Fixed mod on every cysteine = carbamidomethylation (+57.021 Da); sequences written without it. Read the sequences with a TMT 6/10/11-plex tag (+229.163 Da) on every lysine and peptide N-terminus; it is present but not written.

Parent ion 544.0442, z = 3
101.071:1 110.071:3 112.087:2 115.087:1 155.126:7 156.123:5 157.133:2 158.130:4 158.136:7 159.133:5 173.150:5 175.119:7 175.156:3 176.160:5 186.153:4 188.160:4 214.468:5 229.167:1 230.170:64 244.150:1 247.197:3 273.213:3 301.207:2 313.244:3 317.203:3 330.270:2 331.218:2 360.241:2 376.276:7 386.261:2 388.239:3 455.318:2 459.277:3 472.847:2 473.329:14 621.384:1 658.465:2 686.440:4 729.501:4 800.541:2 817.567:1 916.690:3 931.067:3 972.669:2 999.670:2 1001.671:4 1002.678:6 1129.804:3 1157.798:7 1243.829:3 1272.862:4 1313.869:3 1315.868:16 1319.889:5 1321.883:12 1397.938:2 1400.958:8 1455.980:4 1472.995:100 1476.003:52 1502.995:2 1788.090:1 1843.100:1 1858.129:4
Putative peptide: AKAAKPK
Certainty: 90%
Modified residues: only the fixed ones
Molecular formula: C64[13C]16H140N14[15N]4O16
Monoisotopic mass: 1629.1113 Da
Mass error: -0.3 ppm
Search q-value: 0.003
Measured neutral mass: 1629.111 Da
Residues whose order the peaks leave open: none
Peak labels:
376.276  y1+
473.329  y2+
972.669  y5+
301.207  b1+
658.465  b2+
729.501  b3+
800.541  b4+
1157.798  b5+
455.318  y2-H2O+
273.213  a1+
1129.804  a5+
230.170  intact tag

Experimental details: The biological source of the sample is Homo sapiens. Conditions of this sample: strain: iPSC line with NKX2-1 GFP and SFTPC tdTomato reporters; material: iPSC-derived alveolar epithelial type 2 cells; genotype: doxycycline-inducible KRAS G12D in AAVS1; extract: phosphopeptide enrichment; tmt mix: doxycycline vs vehicle. Cleaved with trypsin. Instrument | Q Exactive HF-X. The peak lists were processed by MaxQuant, which moves fragments of known charge to their 1+ m/z.